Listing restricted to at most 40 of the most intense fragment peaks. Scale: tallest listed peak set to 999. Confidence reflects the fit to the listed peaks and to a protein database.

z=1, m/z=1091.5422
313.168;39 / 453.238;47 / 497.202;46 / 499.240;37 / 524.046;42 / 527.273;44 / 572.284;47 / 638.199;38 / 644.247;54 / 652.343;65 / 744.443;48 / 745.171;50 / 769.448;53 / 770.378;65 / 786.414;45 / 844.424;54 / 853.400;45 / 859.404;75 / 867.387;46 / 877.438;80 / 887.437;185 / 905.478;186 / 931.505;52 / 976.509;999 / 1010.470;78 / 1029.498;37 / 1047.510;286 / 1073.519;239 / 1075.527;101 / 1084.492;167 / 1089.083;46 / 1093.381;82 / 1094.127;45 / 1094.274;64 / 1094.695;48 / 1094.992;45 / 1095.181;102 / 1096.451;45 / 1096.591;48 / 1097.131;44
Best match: DVRVSQTTW
Confidence in the match: 98%
Mods: none; Formula: C47H74N14O16; Error: -5.3 ppm; Cleavages seen: 4 of 8; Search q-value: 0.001; From protein: Coronin-1A (CORO1A, P31146); Residues: 27-35; Protein's organism: Homo sapiens; Stretches of unproven order: R3-T7
Explained peaks:
313.168;39 n/a / 453.238;47 b4-NH3 / 497.202;46 n/a / 499.240;37 n/a / 524.046;42 n/a / 527.273;44 n/a / 572.284;47 n/a / 638.199;38 n/a / 644.247;54 n/a / 652.343;65 n/a / 744.443;48 n/a / 745.171;50 n/a / 769.448;53 n/a / 770.378;65 n/a / 786.414;45 b7 / 844.424;54 n/a / 853.400;45 n/a / 859.404;75 n/a / 867.387;46 n/a / 877.438;80 y7 / 887.437;185 b8 / 905.478;186 n/a / 931.505;52 n/a / 976.509;999 y8 / 1010.470;78 n/a / 1029.498;37 n/a / 1047.510;286 n/a / 1073.519;239 precursor-H2O / 1075.527;101 n/a / 1084.492;167 n/a / 1089.083;46 n/a / 1093.381;82 n/a / 1094.127;45 n/a / 1094.274;64 n/a / 1094.695;48 n/a / 1094.992;45 n/a / 1095.181;102 n/a / 1096.451;45 n/a / 1096.591;48 n/a / 1097.131;44 n/a

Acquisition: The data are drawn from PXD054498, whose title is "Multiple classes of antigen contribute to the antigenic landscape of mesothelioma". The sample was prepared from Homo sapiens. Sample details: material: pleural effusion cells; clinical group: epithelioid malignant pleural mesothelioma; extract: HLA class I peptides (W6/32 immunoprecipitation). No digest: the peptides were measured without adding a protease. Spectrometer: Bruker Daltonics timsTOF series.